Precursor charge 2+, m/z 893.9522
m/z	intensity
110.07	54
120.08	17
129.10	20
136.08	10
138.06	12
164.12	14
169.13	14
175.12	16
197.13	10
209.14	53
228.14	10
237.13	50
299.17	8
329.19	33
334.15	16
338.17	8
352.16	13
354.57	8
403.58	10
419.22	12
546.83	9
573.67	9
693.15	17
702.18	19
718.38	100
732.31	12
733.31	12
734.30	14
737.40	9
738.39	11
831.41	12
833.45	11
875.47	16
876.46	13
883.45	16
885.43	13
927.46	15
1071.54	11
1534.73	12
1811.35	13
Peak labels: {"110.07": "immonium H", "120.08": "immonium F", "175.12": "y1", "209.14": "a2", "237.13": "b2", "329.19": "y3", "334.15": "b3-H2O", "352.16": "b3", "718.38": "y14++", "1071.54": "y11-NH3"}
Best hit: HVDFSLTSPFGGGRPGR, very likely
Mods: none; Precursor error: -0.7 ppm; Neutral mass: 1785.890 Da; Order not shown by the fragments: H1-V2, F4-R14, P15-G16

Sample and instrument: The biological source of the sample is Arabidopsis thaliana. Sample details: material: seedlings, 3 days old; strain: Col-0; genotype: pACTIN2::FLAG-eL18y transgenic; extract: anti-FLAG immunoprecipitate; method: in-gel digest, nanoLC-MS/MS Q Exactive. Digestion protease: trypsin. The fragmentation method was HCD.